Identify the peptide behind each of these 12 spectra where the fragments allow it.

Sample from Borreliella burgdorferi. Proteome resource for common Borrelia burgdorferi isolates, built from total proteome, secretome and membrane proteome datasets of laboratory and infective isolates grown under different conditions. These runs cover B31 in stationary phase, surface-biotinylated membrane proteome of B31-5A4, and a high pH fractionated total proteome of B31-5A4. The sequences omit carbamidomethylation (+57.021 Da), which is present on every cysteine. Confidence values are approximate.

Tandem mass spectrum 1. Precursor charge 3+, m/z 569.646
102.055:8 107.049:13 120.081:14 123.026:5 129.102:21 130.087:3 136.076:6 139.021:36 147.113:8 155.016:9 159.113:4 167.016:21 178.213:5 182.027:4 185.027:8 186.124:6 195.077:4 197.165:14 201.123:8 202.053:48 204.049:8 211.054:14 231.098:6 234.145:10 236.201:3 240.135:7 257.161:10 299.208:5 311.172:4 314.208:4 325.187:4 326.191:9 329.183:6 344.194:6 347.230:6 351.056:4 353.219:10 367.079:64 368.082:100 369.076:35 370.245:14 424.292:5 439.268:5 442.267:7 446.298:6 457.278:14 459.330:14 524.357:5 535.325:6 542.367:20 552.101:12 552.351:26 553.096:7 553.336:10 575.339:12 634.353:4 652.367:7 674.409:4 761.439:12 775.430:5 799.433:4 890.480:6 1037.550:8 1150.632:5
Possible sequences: no reliable match

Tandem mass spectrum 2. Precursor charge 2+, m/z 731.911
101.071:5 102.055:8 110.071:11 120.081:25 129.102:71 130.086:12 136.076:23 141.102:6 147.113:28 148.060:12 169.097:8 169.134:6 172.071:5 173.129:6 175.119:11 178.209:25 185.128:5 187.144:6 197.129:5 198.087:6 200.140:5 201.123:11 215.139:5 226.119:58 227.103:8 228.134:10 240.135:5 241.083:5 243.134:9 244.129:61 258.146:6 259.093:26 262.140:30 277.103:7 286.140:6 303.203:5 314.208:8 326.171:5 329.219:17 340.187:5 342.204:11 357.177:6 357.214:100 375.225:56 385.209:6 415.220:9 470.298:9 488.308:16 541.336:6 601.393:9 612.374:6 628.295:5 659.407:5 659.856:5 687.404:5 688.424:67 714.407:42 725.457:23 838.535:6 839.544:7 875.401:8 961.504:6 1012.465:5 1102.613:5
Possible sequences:
1) IN(+0.98)KINN(+0.98)YIIN(+0.98)LK (confidence 40%)
2) IN(+0.98)KIN(+0.98)NYIIN(+0.98)LK (confidence 35%)
3) IN(+0.98)KINN(+0.98)YIILN(+0.98)K (confidence 20%)
Fragment matches, assuming the first: 129.102 (y1-18), 130.086 (y1-17), 136.076 (immonium Y), 147.113 (y1), 201.123 (a2), 329.219 (a3), 340.187 (b3-17), 342.204 (internal IIN(+0.98)), 357.214 (b3), 375.225 (y3), 470.298 (b4), 488.308 (y4), 601.393 (y5)

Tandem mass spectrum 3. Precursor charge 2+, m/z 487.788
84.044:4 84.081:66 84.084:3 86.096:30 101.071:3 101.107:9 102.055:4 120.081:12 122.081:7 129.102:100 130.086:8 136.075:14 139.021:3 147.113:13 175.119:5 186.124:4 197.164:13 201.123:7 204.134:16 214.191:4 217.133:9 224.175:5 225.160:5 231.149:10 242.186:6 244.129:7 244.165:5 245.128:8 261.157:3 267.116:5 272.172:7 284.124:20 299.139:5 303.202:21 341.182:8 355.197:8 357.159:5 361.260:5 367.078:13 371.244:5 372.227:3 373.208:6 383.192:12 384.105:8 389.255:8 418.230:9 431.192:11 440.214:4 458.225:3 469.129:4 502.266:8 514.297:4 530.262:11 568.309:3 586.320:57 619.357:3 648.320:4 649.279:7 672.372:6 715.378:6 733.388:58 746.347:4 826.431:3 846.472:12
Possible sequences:
1) KIFN(+0.98)NLPK (confidence 60%)
2) KIFNN(+0.98)LPK (confidence 35%)
Fragment matches, assuming the first: 84.081 (immonium K-17), 86.096 (immonium L/I), 101.107 (a1), 120.081 (immonium F), 129.102 (y1-18), 130.086 (y1-17), 147.113 (y1), 214.191 (a2), 224.175 (b2-18), 225.160 (b2-17), 242.186 (b2), 244.129 (b4-17^2), 244.165 (y2), 361.260 (a3), 371.244 (b3-18), 372.227 (b3-17), 389.255 (b3), 440.214 (internal N(+0.98)NLP), 586.320 (y5), 733.388 (y6), 846.472 (y7)

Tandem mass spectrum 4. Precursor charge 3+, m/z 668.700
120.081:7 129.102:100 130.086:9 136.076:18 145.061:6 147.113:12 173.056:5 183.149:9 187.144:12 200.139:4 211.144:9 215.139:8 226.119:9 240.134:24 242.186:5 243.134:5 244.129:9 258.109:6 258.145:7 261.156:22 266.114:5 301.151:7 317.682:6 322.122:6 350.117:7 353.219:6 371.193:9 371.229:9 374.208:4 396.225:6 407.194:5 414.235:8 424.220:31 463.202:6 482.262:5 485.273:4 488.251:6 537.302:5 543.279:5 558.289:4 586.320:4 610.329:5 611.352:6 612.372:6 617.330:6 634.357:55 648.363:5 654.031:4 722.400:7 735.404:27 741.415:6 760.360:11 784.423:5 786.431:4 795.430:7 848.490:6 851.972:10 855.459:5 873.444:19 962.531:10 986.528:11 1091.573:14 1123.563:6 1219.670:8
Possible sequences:
1) (+42.01)-EKLEQIKENITPIYNK as its M+2 isotope (confidence 65%)
2) EKLEQIK(+42.01)ENITPIYNK as its M+2 isotope (confidence 30%)
Fragment matches, assuming the first: 129.102 (y1-18), 130.086 (y1-17), 136.076 (immonium Y), 147.113 (y1), 183.149 (internal PI-28), 187.144 (internal IT-28), 211.144 (internal PI), 215.139 (internal IT), 240.134 (internal KE-18), 242.186 (internal KL), 243.134 (internal LE), 244.129 (y2-17), 258.109 (internal EQ), 258.145 (internal KE), 261.156 (y2), 317.682 (y5^2), 353.219 (internal KLE-18), 371.193 (internal LEQ), 371.229 (internal KLE), 374.208 (internal PIY), 407.194 (y3-17), 424.220 (y3), 485.273 (internal IKEN), 488.251 (internal PIYN), 537.302 (y4), 617.330 (y5-17), 634.357 (y5), 722.400 (y12-17^2), 735.404 (y6), 786.431 (y13-18^2), 795.430 (y13^2), 848.490 (y7), 851.972 (y14^2), 962.531 (y8), 1091.573 (y9), 1219.670 (y10)

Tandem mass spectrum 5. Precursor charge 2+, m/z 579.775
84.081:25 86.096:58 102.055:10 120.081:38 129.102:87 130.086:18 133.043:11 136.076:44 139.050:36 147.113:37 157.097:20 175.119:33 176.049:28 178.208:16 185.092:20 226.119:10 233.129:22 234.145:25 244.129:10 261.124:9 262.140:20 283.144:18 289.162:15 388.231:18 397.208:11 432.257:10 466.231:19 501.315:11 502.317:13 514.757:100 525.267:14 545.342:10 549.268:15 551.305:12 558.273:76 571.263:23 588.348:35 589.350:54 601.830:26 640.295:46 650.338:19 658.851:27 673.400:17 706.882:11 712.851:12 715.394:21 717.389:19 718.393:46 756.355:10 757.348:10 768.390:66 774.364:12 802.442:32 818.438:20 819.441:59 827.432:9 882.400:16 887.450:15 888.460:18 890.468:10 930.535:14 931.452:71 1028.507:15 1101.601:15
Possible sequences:
1) (+42.01)-SPYKDQYSK as its M+1 isotope (confidence 90%)
Formula: C52H76N12O18
Fragment matches: 84.081 (immonium K-17), 102.055 (a1), 129.102 (y1-18), 130.086 (y1-17), 136.076 (immonium Y), 147.113 (y1), 234.145 (y2), 397.208 (y3), 466.231 (y7^2), 514.757 (y8^2), 525.267 (y4), 640.295 (y5), 768.390 (y6), 931.452 (y7), 1028.507 (y8)

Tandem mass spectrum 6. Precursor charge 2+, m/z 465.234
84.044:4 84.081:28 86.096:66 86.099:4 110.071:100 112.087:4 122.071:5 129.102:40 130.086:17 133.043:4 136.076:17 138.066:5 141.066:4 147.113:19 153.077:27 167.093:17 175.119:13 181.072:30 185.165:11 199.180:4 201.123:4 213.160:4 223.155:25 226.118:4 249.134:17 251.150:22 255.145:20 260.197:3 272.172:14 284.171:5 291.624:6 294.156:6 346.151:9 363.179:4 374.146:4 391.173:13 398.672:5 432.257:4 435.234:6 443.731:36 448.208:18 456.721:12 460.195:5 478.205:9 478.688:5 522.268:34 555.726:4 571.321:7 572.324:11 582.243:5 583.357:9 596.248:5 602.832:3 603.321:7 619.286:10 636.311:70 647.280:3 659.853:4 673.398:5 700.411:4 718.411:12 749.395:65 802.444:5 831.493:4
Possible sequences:
1) (+42.01)-HLNSYPR as its M+1 isotope (confidence 90%)
Formula: C41H61N13O12
Fragment matches: 86.096 (immonium L/I), 110.071 (immonium H), 112.087 (immonium R-17), 136.076 (immonium Y), 175.119 (y1), 255.145 (y2-17), 272.172 (y2), 435.234 (y3), 522.268 (y4), 619.286 (y5-17), 636.311 (y5), 749.395 (y6)

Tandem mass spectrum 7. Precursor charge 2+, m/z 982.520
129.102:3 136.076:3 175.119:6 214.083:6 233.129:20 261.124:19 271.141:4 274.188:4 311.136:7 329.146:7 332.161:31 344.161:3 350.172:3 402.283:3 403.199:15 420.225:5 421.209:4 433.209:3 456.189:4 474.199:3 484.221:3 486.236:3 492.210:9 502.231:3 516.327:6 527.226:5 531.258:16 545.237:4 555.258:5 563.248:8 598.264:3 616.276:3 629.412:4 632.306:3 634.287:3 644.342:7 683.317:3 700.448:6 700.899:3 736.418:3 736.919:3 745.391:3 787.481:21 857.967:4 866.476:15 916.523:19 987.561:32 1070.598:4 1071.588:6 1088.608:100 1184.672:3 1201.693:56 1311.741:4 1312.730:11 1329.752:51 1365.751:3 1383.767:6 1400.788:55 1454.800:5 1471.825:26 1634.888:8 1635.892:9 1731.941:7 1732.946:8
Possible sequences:
1) (+42.01)-STPYAAQITAESALNKVR as its M+2 isotope (confidence 99%)
Formula: C85H140N24O29
Fragment matches: 136.076 (immonium Y), 175.119 (y1), 233.129 (internal PY-28), 261.124 (internal PY), 271.141 (internal AAQ), 274.188 (y2), 332.161 (internal PYA), 402.283 (y3), 403.199 (internal PYAA), 433.209 (internal TPYA), 516.327 (y4), 531.258 (internal PYAAQ), 629.412 (y5), 644.342 (internal PYAAQI), 700.448 (y6), 700.899 (y13^2), 736.418 (y14^2), 736.919 (y14^2+i), 787.481 (y7), 857.967 (y16-17^2), 866.476 (y16^2), 916.523 (y8), 987.561 (y9), 1070.598 (y10-18), 1071.588 (y10-17), 1088.608 (y10), 1184.672 (y11-17), 1201.693 (y11), 1311.741 (y12-18), 1312.730 (y12-17), 1329.752 (y12), 1383.767 (y13-17), 1400.788 (y13), 1454.800 (y14-17), 1471.825 (y14), 1634.888 (y15), 1635.892 (y15+i), 1731.941 (y16), 1732.946 (y16+i)

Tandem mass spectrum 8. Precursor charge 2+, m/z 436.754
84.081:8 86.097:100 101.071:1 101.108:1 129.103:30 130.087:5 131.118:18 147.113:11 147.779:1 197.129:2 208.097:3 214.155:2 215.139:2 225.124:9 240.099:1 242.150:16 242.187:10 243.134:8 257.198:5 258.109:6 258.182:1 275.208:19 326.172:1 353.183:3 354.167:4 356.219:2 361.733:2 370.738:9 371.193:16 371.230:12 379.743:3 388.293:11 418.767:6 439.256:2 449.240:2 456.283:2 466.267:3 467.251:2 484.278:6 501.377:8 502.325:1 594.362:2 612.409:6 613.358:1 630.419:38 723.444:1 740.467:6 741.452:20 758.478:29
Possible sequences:
1) (-18.01)-EEELIKK as its M+2 isotope (confidence 99%)
Formula: C39H67N9O13
Fragment matches: 84.081 (immonium K-17), 86.097 (immonium L/I), 101.108 (immonium K), 129.103 (y1-18), 130.087 (y1-17), 147.113 (y1), 215.139 (internal EL-28), 225.124 (internal EL-18), 242.187 (internal IK), 243.134 (internal EL), 257.198 (y2-18), 258.182 (y2-17), 275.208 (y2), 356.219 (internal ELI), 371.230 (y6-18^2), 388.293 (y3), 501.377 (y4), 612.409 (y5-18), 630.419 (y5), 741.452 (y6-18)

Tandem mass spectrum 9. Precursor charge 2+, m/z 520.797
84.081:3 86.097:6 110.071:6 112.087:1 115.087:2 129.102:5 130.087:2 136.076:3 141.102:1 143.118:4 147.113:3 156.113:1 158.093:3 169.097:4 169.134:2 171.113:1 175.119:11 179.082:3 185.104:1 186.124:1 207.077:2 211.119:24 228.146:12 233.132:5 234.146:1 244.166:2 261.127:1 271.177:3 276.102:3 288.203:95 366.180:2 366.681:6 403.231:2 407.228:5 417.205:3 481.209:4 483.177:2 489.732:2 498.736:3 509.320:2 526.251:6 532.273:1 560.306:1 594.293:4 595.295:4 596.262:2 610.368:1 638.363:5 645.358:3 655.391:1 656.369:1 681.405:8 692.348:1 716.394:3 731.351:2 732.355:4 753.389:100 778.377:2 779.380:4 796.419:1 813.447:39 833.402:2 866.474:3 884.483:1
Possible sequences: unassigned

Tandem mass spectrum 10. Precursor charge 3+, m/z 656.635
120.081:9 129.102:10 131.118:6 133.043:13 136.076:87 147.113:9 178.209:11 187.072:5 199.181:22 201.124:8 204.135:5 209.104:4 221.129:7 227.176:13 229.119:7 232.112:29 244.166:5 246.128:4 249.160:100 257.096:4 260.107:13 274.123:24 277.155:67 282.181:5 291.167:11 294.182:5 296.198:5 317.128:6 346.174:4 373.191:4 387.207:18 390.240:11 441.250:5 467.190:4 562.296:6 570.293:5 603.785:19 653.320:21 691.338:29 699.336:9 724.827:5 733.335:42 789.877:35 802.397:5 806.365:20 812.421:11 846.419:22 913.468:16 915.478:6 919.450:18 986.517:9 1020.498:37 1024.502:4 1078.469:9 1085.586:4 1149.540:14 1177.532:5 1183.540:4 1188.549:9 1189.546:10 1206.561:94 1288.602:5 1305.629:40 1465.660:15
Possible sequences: unidentified

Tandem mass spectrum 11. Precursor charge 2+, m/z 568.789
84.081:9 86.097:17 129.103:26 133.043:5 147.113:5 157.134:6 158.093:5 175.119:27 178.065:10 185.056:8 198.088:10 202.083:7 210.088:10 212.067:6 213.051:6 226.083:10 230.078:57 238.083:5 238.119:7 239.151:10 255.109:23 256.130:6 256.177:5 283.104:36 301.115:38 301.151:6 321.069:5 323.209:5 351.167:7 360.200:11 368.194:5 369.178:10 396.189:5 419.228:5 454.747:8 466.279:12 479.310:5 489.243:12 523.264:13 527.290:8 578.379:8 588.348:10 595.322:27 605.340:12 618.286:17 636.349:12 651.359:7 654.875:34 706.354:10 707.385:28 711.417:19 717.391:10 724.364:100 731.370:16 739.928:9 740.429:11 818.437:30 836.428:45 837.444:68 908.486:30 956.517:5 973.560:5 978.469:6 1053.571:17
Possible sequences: none found

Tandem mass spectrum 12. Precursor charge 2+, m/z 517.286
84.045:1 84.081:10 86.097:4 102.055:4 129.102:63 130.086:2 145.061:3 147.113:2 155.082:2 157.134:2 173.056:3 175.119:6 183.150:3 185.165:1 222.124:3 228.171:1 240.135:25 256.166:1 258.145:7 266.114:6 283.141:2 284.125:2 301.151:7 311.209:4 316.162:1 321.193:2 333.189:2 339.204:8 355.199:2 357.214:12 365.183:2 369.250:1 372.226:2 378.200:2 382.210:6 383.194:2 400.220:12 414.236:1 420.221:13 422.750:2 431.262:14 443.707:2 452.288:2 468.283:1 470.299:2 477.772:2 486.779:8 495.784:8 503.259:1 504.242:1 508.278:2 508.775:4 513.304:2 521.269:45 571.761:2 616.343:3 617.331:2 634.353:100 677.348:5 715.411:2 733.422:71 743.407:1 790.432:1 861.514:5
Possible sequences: no confident match